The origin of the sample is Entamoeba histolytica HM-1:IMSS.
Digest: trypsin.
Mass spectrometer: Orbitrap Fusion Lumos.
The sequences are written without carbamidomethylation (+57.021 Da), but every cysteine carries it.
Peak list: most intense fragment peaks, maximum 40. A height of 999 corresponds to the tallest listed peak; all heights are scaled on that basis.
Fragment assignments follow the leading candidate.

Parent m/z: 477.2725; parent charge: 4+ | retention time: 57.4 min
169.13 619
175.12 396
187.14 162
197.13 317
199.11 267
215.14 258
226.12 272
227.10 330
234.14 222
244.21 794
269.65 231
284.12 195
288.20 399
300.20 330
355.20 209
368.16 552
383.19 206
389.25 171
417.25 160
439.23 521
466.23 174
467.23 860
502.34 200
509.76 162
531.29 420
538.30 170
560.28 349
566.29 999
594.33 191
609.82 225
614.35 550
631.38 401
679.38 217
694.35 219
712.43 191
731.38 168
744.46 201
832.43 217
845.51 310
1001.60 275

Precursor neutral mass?
In daltons, 1905.061, from (m/z − 1.00728) × 4.

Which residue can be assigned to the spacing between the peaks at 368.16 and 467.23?
It works out to 99.07, which fits valine (V) (residue mass 99.07).

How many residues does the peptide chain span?
A total of 17 residues.

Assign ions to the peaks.
284.12 is PEG internal, 368.16 is b3, 383.19 is PEGV internal, 389.25 is y3, 439.23 is a4, 467.23 is b4, 502.34 is y4, 531.29 is b10++, 538.30 is a5, 566.29 is b5, 614.35 is y11++, 631.38 is y5, 679.38 is b6, 744.46 is y6, 845.51 is y7, 1001.60 is y9

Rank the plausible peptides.
TEHVVIPEGVTIEINKK
Assignment confidence: 99%
Close rivals: none

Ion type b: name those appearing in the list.
b3, b4, b5, b6 and b10.